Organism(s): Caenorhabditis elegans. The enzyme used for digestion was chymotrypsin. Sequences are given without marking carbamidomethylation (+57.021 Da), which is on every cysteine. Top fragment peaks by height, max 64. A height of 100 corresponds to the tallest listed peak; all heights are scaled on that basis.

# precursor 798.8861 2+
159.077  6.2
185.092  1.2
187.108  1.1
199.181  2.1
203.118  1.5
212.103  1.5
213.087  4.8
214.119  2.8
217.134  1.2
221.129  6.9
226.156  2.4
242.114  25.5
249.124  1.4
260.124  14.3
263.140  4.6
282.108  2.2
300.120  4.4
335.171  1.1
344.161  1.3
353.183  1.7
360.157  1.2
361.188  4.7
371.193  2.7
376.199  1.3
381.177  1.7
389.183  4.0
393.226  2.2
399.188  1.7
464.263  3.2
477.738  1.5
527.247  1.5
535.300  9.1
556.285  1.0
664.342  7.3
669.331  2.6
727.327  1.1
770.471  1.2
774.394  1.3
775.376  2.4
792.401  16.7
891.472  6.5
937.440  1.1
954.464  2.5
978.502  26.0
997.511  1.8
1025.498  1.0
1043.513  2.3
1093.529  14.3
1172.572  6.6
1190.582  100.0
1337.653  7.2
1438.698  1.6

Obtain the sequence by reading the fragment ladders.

The 2+ precursor at m/z 798.8861 corresponds to a neutral mass of 1595.758 Da.

y ladder from the C-terminus, baseline water + proton = 19.018:
y? 393.226: +374.208 = an unassigned stretch
y? 464.263: +71.037 = A
y? 535.300: +71.037 = A
y? 664.342: +129.042 = E
y? 792.401: +128.059 = Q
y? 891.472: +99.071 = V
y? 978.502: +87.030 = S
y? 1093.529: +115.027 = D
y? 1190.582: +97.053 = P
y? 1337.653: +147.071 = F
y? 1438.698: +101.045 = T
Delta mass, final y ion to intact peptide (MH+): 158.07 = a gap that may be A + S, or G + T (this step gives no order)

b ions, from the N-terminus, starting at a proton (1.007):
b2 159.077: +158.070 = a gap that may be A + S, or G + T (this step gives no order)
b3 260.124: +101.047 = T

Combined: <gap 158.070>TFPDSVQEAA<gap 374.208>. These steps give only the mass of each gap.

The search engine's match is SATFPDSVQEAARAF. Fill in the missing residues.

SA accounts for the 158.070 gap (calc. 158.069).
RAF accounts for the 374.208 gap (calc. 374.207).
Its calculated mass is 1595.758 Da, and the precursor gives 1595.758.

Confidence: 99%
Assigned peaks: b2 = 159.08 | internal PD-CO = 185.09 | internal SV = 187.11 | internal PD = 213.09 | internal TF-CO = 221.13 | b3-H2O = 242.11 | internal TF = 249.12 | b3 = 260.12 | internal PDS-H2O = 282.11 | internal PDS = 300.12 | internal FPD = 360.16 | y3-NH3 = 376.20 | b4-H2O = 389.18 | y3 = 393.23 | internal PDSV = 399.19 | y4 = 464.26 | internal PDSVQ = 527.25 | y5 = 535.30 | y6 = 664.34 | y12^2 = 669.33 | y7-H2O = 774.39 | y7-NH3 = 775.38 | y7 = 792.40 | y8 = 891.47 | y9 = 978.50 | y10 = 1093.53 | y11-H2O = 1172.57 | y11 = 1190.58 | y12 = 1337.65 | y13 = 1438.70